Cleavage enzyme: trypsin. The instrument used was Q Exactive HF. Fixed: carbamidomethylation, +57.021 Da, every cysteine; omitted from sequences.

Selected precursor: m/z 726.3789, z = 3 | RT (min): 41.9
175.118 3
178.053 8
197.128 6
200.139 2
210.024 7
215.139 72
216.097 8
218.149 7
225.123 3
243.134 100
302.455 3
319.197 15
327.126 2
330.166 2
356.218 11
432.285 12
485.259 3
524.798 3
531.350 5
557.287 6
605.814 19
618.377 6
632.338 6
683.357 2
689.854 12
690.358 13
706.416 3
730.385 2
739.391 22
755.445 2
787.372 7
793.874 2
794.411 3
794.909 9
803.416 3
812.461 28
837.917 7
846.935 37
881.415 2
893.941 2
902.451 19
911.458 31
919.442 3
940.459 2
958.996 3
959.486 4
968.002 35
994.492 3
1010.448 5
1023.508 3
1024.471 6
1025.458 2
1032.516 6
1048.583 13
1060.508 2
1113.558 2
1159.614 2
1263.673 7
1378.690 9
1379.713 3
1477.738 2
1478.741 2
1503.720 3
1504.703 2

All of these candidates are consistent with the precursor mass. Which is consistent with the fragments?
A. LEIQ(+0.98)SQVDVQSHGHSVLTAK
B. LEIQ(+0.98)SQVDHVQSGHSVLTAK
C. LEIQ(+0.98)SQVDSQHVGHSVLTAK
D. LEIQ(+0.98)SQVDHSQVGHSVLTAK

LEIQ(+0.98)SQVDSQHVGHSVLTAK, option C. How many b and y ions does each candidate match? 20 for A, 20 for B, 22 for C and 20 for D.

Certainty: confident, 99%
Labelled peaks: y2-18 = 200.139, a2 = 215.139, int. SQ = 216.097, y2 = 218.149, b2-18 = 225.123, b2 = 243.134, y3 = 319.197, int. IQ(+0.98)S = 330.166, b3 = 356.218, y4 = 432.285, b4 = 485.259, y10(2+) = 524.798, y5 = 531.350, y6 = 618.377, y12(2+) = 632.338, y13(2+) = 689.854, y13(2+) M+1 = 690.358, y14-18(2+) = 730.385, y14(2+) = 739.391, y7 = 755.445, y15-18(2+) = 794.411, y15-17(2+) = 794.909, y15(2+) = 803.416, y8 = 812.461, y16-18(2+) = 837.917, y16(2+) = 846.935, y17-18(2+) = 902.451, y17(2+) = 911.458, y18-18(2+) = 958.996, y18-17(2+) = 959.486, y18(2+) = 968.002, y19-18(2+) = 1023.508, y19(2+) = 1032.516, y10 = 1048.583, y11-17 = 1159.614, y12 = 1263.673, y13 = 1378.690